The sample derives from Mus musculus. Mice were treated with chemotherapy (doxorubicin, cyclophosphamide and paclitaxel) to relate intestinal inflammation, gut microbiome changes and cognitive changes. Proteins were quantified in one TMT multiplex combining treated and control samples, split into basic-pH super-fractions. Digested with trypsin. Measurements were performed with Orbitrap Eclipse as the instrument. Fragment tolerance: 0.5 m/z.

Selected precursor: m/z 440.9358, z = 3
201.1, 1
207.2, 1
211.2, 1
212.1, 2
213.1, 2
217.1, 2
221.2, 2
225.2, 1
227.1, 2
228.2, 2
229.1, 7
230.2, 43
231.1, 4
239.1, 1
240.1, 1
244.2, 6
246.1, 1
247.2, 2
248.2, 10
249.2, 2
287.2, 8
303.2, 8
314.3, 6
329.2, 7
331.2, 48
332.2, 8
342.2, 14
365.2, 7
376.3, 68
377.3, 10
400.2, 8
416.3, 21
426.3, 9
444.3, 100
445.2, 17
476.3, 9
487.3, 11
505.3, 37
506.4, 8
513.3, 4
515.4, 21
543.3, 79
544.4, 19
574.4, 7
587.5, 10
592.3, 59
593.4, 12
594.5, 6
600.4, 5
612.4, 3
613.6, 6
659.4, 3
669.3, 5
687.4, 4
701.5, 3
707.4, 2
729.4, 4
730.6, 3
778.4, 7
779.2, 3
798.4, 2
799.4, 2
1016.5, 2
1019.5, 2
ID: (tmt)-TLVWSEK(tmt)
Probability correct: 99%
Molecular formula: C56[13C]8H103N11[15N]2O16
Calculated mass: 1319.7855 Da
Intensity explained: 72%
Cleavages seen: 6 of 6
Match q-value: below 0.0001
Source protein: Leukotriene A-4 hydrolase (Lta4h, P24527)
Position in protein: 219-225
Species: Mus musculus
Observed mass: 1319.786 Da
Order not shown by the fragments: none
Peak labels: 376.3 (y1); 505.3 (y2); 592.3 (y3); 778.4 (y4); 331.2 (b1); 444.3 (b2); 543.3 (b3); 729.4 (b4); 365.2 (b4++); 574.4 (y3-H2O); 426.3 (b2-H2O); 798.4 (b5-H2O); 303.2 (a1); 416.3 (a2); 515.4 (a3); 400.2 (b5-H2O++ or b5-NH3++); 377.3 (y1 iso1); 445.2 (b2 iso1); 506.4 (y2 iso1); 544.4 (b3 iso1); 593.4 (y3 iso1); 779.2 (y4 iso1)